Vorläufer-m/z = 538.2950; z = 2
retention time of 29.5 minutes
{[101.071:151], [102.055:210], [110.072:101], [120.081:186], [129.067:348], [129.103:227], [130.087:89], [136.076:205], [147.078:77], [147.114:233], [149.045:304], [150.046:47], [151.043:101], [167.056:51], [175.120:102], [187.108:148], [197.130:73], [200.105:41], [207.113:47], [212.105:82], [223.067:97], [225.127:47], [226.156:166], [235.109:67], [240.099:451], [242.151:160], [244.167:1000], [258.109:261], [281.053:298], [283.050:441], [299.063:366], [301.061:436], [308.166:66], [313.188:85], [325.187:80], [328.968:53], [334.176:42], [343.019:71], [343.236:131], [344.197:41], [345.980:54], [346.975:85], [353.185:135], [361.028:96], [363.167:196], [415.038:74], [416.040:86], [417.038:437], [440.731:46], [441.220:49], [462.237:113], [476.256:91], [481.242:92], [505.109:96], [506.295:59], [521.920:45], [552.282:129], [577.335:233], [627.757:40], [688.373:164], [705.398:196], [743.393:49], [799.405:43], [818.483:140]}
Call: EQIQAYVPK, confident
Formula: C49H78N12O15; Precursor mass error: +4.2 ppm; Share of listed intensity explained: 48%; Bond coverage: 7 of 8; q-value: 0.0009; From protein: Protein SCO2, mitochondrial (SCO2, P38072); Residues: 277-285; Species: Saccharomyces cerevisiae; Residues whose order the peaks leave open: E1-Q2
Fragment assignments:
244.167 → y2
240.099 → b2-H2O
258.109 → b2
577.335 → y5
147.114 → y1
129.103 → y1-H2O
102.055 → a1
136.076 → immonium Y
363.167 → internal QAY
705.398 → y6
226.156 → y2-H2O
688.373 → y6-NH3
101.071 → immonium Q
818.483 → y7
353.185 → b3-H2O
343.236 → y3
552.282 → b5-H2O
462.237 → internal QAYV
481.242 → b4-H2O
476.256 → internal IQAY
130.087 → y1-NH3
313.188 → internal IQA
506.295 → y4
334.176 → internal AYV

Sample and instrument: Organism: Saccharomyces cerevisiae. Sample details: material: mitochondria; genotype: wild type; method: Orbitrap Exploris 480, DDA positive mode. Enzymatic digestion was performed using trypsin. Fragmentation mode: HCD.